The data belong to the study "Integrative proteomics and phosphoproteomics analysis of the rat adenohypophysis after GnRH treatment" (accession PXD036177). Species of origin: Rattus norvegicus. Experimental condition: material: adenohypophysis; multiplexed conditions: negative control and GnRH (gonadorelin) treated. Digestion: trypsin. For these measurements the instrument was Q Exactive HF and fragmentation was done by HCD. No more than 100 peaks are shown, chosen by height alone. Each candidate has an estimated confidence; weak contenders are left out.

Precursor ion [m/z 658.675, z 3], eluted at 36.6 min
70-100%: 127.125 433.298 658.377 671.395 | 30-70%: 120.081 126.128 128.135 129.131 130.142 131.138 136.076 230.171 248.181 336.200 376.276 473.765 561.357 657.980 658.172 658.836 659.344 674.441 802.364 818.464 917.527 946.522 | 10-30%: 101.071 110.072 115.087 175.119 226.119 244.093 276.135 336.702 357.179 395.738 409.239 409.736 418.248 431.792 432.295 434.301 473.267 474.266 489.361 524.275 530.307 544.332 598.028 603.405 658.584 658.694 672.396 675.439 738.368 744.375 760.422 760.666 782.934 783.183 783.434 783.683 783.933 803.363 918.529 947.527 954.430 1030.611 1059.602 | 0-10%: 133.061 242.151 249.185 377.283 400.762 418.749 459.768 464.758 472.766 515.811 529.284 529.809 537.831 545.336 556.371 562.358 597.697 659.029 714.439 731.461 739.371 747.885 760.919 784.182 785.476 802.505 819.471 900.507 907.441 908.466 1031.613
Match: (+229.16)-FM(+15.99)YDPQTDQNIK(+229.16), secure, 99%
Intensity explained: 31%
Cleavages seen: 6 of 11
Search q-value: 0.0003
Protein match: Ubiquitin carboxyl-terminal hydrolase 7 (Usp7, Q4VSI4)
Protein positions: 410-421
Taxon: Rattus norvegicus
Precursor neutral mass: 1973.003 Da
Fragment matches: y(1) = 376.276, y(2) = 489.361, y(3) = 603.405, y(4) = 731.461, b(2) = 524.275, b(4) = 802.364, y(4)-NH3 = 714.439, b(4)-CH4SO = 738.368, immonium Q = 101.071, immonium F = 120.081, immonium Y = 136.076, whole tag = 230.171, reporter ion = 126.128, reporter ion = 127.125, reporter ion = 128.135, reporter ion = 129.131, reporter ion = 130.142, reporter ion = 131.138, b(4)-CH4SO iso1 = 739.371, b(4) iso1 = 803.363